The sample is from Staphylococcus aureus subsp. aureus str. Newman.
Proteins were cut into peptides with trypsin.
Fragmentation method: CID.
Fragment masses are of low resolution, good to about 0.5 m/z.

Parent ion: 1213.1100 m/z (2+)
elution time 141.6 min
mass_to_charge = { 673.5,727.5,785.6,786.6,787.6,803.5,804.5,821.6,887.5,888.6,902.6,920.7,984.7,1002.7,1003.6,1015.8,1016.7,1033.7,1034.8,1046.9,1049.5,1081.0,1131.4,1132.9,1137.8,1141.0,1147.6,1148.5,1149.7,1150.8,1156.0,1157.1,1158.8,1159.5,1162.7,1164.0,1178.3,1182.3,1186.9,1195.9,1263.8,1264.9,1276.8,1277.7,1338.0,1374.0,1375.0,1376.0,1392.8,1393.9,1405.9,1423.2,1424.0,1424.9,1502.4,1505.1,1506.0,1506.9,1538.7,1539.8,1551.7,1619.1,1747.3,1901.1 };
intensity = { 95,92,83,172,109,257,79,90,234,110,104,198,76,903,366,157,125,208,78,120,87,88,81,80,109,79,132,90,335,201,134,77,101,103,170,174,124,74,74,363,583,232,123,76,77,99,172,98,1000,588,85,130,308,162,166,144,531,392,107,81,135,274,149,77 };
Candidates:
  VSFTDEQLIENFN(deam)TLQDVLAK, probability 98%
Molecular formula: C108H169N25O38 | Monoisotopic mass: 2424.2060 Da | Precursor error: -0.2 ppm | Matched intensity: 71% | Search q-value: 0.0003 | Source protein: Large ribosomal subunit protein uL1 (rplA, A6QEJ0) | Residues: 178-198 | Species: Staphylococcus aureus | Precursor neutral mass: 2424.205 Da | Residues whose order the peaks leave open: S2-F3, T4-E6, Q16-K21
Annotation:
- 1392.8: y12
- 1002.7: y9
- 1393.9: y12 M+1
- 1263.8: y11
- 1506.0: y13
- 1506.9: y13 M+1
- 1003.6: y9 M+1
- 1149.7: y10
- 1424.0: b12
- 1619.1: y14
- 887.5: y8
- 1264.9: y11 M+1
- 1033.7: b9
- 1150.8: y10 M+1
- 920.7: b8
- 1164.0: y20(2+)
- 786.6: y7
- 1162.7: b10
- 1424.9: b12 M+1
- 1015.8: b9-H2O
- 1747.3: y15
- 1276.8: b11
- 1046.9: y18(2+)
- 888.6: y8 M+1
- 787.6: y7 M+1
- 1538.7: b13
- 902.6: b8-H2O
- 673.5: y6
- 1405.9: b12-H2O
- 1539.8: b13 M+1
- 1132.9: y10-NH3
- 1034.8: b9 M+1
- 1277.7: b11 M+1
- 984.7: y9-H2O